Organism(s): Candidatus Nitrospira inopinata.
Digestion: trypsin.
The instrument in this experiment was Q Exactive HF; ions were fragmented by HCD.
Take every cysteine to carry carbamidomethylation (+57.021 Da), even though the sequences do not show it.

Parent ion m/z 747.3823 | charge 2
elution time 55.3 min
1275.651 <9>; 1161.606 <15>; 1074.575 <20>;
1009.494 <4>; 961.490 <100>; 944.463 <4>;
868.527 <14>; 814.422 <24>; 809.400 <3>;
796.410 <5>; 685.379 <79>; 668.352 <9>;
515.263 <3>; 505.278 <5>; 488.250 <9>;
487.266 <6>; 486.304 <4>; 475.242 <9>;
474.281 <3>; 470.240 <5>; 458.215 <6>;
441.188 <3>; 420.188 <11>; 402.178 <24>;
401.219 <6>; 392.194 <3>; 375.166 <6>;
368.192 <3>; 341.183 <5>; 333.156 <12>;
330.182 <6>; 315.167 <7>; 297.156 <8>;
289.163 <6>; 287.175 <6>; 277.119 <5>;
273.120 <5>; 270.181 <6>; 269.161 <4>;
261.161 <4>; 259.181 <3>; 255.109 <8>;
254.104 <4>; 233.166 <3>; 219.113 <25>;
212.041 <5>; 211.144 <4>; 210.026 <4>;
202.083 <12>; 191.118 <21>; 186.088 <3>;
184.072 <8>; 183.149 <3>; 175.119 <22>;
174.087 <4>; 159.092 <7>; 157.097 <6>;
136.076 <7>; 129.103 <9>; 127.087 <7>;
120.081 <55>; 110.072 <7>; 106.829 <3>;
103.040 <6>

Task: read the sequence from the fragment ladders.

Neutral mass 1492.750 Da (precursor m/z 747.3823, 2+).

Stepping through the y ions from the C-terminus, beginning from water plus a proton (19.018):
y1 175.119: +156.101 = R
y2 289.163: +114.044 = N
y3 475.242: +186.079 = W
y5 685.379: +210.137 = perhaps L/I + P (order unknown)
y6 814.422: +129.043 = E
y7 961.490: +147.068 = F
y8 1074.575: +113.085 = L/I
y9 1161.606: +87.031 = S
y10 1275.651: +114.045 = N
Last y -> MH+ (whole peptide): 218.11 = perhaps A + F (order unknown)

For the b series, read from the N-terminus and start from a proton (1.007):
b2 219.113: +218.106 = perhaps A + F (order unknown)
b3 333.156: +114.043 = N
b4 420.188: +87.032 = S

The steps fix [218.106]NSLFE[210.137]WNR, where a mass stands for residues that they leave open. Each L may be isoleucine.

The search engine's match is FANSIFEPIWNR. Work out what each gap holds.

218.106 = FA (calculated 218.106)
210.137 = PI (calculated 210.137)
The whole peptide comes to 1492.746 Da, against 1492.750 measured.

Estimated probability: 0.99
Fragment matches: y1+ at 175.119, y2+ at 289.163, y3+ at 475.242, y5+ at 685.379, y6+ at 814.422, y7+ at 961.490, y8+ at 1074.575, y9+ at 1161.606, y10+ at 1275.651, b2+ at 219.113, b3+ at 333.156, b4+ at 420.188, y3-NH3+ at 458.215, y5-NH3+ at 668.352, y6-H2O+ at 796.410, y7-NH3+ at 944.463, b4-H2O+ at 402.178, b5-H2O+ at 515.263, a2+ at 191.118, a4+ at 392.194, internal-NS-CO at 174.087, internal-PI-CO at 183.149, internal-NS-H2O at 184.072, internal-AN at 186.088, internal-NS at 202.083, internal-PI at 211.144, internal-IF-CO at 233.166, internal-ANS-H2O at 255.109, internal-IF at 261.161, internal-ANS at 273.120, internal-FE at 277.119, internal-NSI-H2O at 297.156, internal-NSI at 315.167, immonium F at 120.081, immonium W at 159.092